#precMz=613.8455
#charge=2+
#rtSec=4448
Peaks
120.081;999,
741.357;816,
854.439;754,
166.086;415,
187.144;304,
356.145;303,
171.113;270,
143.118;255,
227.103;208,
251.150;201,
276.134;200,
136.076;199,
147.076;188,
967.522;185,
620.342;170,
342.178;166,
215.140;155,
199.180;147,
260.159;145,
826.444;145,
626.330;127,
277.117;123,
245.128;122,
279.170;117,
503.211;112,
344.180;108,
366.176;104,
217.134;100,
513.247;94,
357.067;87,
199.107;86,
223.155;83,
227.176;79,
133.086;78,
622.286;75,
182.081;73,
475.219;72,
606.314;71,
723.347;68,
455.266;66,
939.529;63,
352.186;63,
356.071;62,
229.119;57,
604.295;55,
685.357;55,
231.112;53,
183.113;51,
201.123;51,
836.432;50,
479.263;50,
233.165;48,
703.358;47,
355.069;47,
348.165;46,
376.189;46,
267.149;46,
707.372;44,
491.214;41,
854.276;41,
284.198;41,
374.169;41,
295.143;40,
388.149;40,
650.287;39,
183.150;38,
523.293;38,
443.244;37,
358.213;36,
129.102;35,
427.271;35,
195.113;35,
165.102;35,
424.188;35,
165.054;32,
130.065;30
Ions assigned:
y2 +GA 147.076
y3 +L 260.159
b2 +HL 251.150
b3 +D 366.176
b4 +F 513.247
b5 +L 626.330
b6 +D 741.357
b7 +I 854.439
b8 +L 967.522
b3-H2O 348.165
b6-H2O 723.347
b7-H2O 836.432
a2 223.155
a7 826.444
a8 939.529
int. LLG 284.198
int. LDF 376.189
int. DFLD 491.214
imm. F 120.081
Peptide call: HLDFLDILLGA
Est. probability: 99%
Other possibilities: none close
Error: +4.7 ppm
Intensity explained: 43%
From protein: Cytochrome P450 4B1 (Cyp4b1, Q64462)
Protein positions: 282-292
Species: Mus musculus
Measured neutral mass: 1225.676 Da
Termini: one end was not made by the enzyme
Stretches of unproven order: H1-L2, G10-A11

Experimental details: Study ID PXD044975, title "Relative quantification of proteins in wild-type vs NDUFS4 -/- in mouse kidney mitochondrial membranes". The origin of the sample is Mus musculus. The sample: material: kidney mitochondrial membranes; genotype: Ndufs4 knockout (-/-); health: Leigh syndrome model; time: age 4-5 weeks. Proteins were digested with trypsin. Fragmentation by HCD; spectra measured on Q Exactive HF.